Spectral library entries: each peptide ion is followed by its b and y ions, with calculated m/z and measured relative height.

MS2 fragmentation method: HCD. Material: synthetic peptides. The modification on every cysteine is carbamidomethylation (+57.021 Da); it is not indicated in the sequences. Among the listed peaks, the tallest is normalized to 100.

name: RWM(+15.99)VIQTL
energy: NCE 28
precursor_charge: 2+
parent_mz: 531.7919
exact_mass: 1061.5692
peaks:
  931.482: 28  # b7
  830.434: 99  # b6
  702.376: 100  # b5
  589.292: 54  # b4
  490.223: 12  # b3
  466.245: 21  # b7++
  415.721: 8  # b6++
  361.208: 6  # y3
  351.691: 22  # b5++
  295.149: 4  # b4++
  233.150: 71  # y2
  132.102: 30  # y1

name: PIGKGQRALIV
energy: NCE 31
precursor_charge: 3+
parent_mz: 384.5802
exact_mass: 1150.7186
peaks:
  941.589: 6  # y9
  921.563: 21  # b9
  756.473: 22  # y7
  527.840: 8  # y10++
  517.827: 9  # b10++
  471.298: 11  # y9++
  461.285: 100  # b9++
  404.743: 51  # b8++
  369.224: 11  # b7++
  268.166: 20  # b3
  231.170: 18  # y2
  211.144: 35  # b2
  118.086: 65  # y1

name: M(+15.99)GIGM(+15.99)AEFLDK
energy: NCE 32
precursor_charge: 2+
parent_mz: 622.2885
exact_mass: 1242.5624
peaks:
  1096.534: 10  # y10
  1039.513: 11  # y9
  982.437: 2  # b9
  926.429: 100  # y8
  869.407: 14  # y7
  722.372: 37  # y6
  651.335: 16  # y5
  593.242: 3  # b6
  548.771: 3  # y10++
  522.292: 32  # y4
  522.205: 3  # b5
  520.260: 6  # y9++
  463.718: 3  # y8++
  435.207: 2  # y7++
  375.224: 23  # y3
  375.170: 7  # b4
  318.148: 90  # b3
  262.140: 49  # y2
  205.064: 64  # b2
  147.113: 23  # y1